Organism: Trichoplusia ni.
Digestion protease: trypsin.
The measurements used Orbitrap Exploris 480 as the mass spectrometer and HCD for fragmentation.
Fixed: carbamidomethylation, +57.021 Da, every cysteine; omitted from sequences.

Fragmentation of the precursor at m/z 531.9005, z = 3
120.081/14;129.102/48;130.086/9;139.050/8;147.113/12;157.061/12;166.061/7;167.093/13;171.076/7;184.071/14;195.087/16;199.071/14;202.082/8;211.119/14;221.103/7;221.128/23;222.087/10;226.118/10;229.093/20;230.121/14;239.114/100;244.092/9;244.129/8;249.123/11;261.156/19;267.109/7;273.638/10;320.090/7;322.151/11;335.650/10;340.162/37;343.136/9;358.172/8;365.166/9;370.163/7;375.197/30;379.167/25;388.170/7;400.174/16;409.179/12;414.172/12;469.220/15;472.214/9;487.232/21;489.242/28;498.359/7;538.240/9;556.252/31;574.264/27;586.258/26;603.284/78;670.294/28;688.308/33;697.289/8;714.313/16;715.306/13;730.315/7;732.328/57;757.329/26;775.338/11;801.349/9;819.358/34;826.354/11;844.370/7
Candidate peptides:
1. THTFSNSSENNNNK: almost certain
Formula: C63H96N22O27
Calculated monoisotopic mass: 1592.6815 Da
Explained intensity: 79%
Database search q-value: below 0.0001
Order not shown by the fragments: T1-H2
Peak annotations:
120.081/14 "imm. F";129.102/48 "y1-H2O";130.086/9 "y1-NH3";139.050/8 "?";147.113/12 "y1";157.061/12 "?";166.061/7 "?";167.093/13 "?";171.076/7 "?";184.071/14 "int SN-H2O";195.087/16 "?";199.071/14 "?";202.082/8 "int SN";211.119/14 "a2";221.103/7 "b2-H2O";221.128/23 "int TF-CO";222.087/10 "?";226.118/10 "?";229.093/20 "int NN";230.121/14 "?";239.114/100 "b2";244.092/9 "int EN";244.129/8 "y2-NH3";249.123/11 "int TF";261.156/19 "y2";267.109/7 "?";273.638/10 "?";320.090/7 "?";322.151/11 "b3-H2O";335.650/10 "b6-H2O 2+";340.162/37 "b3";343.136/9 "int NNN";358.172/8 "y3-NH3";365.166/9 "?";370.163/7 "?";375.197/30 "y3";379.167/25 "b7-H2O 2+";388.170/7 "b7 2+";400.174/16 "?";409.179/12 "?";414.172/12 "?";469.220/15 "b4-H2O";472.214/9 "y4-NH3";487.232/21 "b4";489.242/28 "y4";498.359/7 "?";538.240/9 "?";556.252/31 "b5-H2O";574.264/27 "b5";586.258/26 "y5-NH3";603.284/78 "y5";670.294/28 "b6-H2O";688.308/33 "b6";697.289/8 "?";714.313/16 "y6-H2O";715.306/13 "y6-NH3";730.315/7 "?";732.328/57 "y6";757.329/26 "b7-H2O";775.338/11 "b7";801.349/9 "y7-H2O";819.358/34 "y7";826.354/11 "?";844.370/7 "?"